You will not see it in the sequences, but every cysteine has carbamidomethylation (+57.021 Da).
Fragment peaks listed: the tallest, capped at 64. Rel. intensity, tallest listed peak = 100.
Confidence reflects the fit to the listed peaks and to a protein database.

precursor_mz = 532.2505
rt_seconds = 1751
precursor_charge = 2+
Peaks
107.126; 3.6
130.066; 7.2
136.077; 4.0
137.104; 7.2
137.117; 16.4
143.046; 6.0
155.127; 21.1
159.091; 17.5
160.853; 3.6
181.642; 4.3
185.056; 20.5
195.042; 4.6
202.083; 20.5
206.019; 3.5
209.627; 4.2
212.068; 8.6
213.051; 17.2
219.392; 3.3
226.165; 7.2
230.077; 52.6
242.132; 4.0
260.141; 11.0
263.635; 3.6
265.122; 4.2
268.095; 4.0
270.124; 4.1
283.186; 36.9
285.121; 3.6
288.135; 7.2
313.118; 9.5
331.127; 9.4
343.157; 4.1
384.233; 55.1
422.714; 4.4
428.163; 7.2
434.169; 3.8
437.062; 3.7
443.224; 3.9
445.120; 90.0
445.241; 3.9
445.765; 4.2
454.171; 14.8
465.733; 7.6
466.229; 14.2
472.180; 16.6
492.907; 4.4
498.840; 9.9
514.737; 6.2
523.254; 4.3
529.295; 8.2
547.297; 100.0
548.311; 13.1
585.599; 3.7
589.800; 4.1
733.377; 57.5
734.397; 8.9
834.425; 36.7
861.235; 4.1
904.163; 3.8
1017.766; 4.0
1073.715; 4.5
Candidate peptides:
1. DNTWYTGAK(+8): very high, 99%
Precursor mass error: +0.3 ppm
Intensity explained: 61%
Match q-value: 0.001
Source protein: Outer membrane protein A (ompA, P0A911)
Protein's organism: Escherichia coli
Order not shown by the fragments: D1-N2
Labelled peaks: 547.297 -> y5, 733.377 -> y6, 384.233 -> y4, 230.077 -> b2, 283.186 -> y3, 834.425 -> y7, 155.127 -> y1, 202.083 -> a2, 159.091 -> W immonium, 213.051 -> b2-NH3, 137.117 -> y1-H2O, 466.229 -> y8-NH3^2, 260.141 -> TW-CO internal, 313.118 -> b3-H2O, 331.127 -> b3, 212.068 -> b2-H2O, 465.733 -> y8-H2O^2, 288.135 -> TW internal, 226.165 -> y2, 270.124 -> TW-H2O internal, 136.077 -> Y immonium

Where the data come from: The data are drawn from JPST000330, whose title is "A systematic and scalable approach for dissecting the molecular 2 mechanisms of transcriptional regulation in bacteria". Sample organism: Escherichia coli. SILAC-labelled E. coli lysates were enriched for proteins binding immobilised promoter DNA versus scrambled DNA, digested and analysed by LC-MS/MS on an LTQ Orbitrap Elite. Enzyme: trypsin. Spectra were acquired by HCD fragmentation; the instrument was LTQ Orbitrap Elite.